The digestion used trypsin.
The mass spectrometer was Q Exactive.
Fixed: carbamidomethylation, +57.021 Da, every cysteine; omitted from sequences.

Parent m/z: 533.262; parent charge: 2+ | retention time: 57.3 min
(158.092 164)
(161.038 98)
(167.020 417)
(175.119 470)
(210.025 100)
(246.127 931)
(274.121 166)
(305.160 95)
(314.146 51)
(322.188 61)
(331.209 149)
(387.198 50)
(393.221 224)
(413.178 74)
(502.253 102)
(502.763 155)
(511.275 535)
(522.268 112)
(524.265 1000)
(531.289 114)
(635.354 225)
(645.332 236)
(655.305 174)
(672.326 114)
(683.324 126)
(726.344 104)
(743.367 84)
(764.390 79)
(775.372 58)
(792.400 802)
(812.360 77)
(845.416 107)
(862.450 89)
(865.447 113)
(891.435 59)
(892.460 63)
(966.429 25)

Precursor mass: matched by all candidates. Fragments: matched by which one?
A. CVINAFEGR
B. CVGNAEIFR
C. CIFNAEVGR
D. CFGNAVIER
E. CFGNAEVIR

CIFNAEVGR, candidate C. Count the b and y ions that match: 1 for A, 3 for B, 6 for C, 1 for D and 1 for E.

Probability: 99%
Labelled peaks: y_1 +R = 175.12, y_3 +VG = 331.21, y_5 +AE = 531.29, y_6 +N = 645.33, y_7 +F = 792.40, b_2 +CI = 274.12, y_1-NH3 = 158.09, y_7-NH3 = 775.37, a_2 = 246.13